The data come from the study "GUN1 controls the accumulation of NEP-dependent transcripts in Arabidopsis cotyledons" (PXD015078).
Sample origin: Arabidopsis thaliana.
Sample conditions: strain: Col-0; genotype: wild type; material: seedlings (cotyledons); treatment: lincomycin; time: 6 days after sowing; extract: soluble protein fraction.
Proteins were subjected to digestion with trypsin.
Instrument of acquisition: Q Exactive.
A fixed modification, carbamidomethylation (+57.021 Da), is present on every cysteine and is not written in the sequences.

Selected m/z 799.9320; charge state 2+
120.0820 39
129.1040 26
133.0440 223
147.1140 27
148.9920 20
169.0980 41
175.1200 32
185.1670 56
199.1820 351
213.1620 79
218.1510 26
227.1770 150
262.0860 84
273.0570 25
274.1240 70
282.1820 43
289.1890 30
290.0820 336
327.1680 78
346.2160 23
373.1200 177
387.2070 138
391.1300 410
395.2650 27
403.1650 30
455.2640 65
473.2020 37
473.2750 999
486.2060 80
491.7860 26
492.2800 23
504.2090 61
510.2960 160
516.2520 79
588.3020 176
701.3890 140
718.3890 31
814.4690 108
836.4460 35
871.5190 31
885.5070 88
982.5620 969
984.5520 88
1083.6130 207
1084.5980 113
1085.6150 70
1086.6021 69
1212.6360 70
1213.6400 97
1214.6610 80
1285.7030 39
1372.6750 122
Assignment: LICETPALLDPSAAK (confidence 99%)
Calculated mass: 1597.8385 Da
Error: +6.8 ppm
Intensity explained: 82%
Observed mass: 1597.849 Da
Order taken from the database: P11-S12
Ion assignments: [(129.1040, "y1-H2O"), (133.0440, "imm C(cam)"), (147.1140, "y1"), (169.0980, "int(PA)"), (199.1820, "a2"), (218.1510, "y2"), (227.1770, "b2"), (262.0860, "int(CE-CO)"), (274.1240, "int(IC)"), (282.1820, "int(PAL)"), (289.1890, "y3"), (290.0820, "int(CE)"), (327.1680, "int(PSAA)"), (373.1200, "int(CET-H2O)"), (387.2070, "b3"), (391.1300, "int(CET)"), (395.2650, "int(PALL)"), (403.1650, "int(ICE)"), (455.2640, "y5-H2O"), (473.2750, "y5"), (491.7860, "y10 2+"), (510.2960, "int(PALLD)"), (516.2520, "b4"), (588.3020, "y6"), (701.3890, "y7"), (814.4690, "y8"), (885.5070, "y9"), (982.5620, "y10"), (1083.6130, "y11"), (1372.6750, "y13")]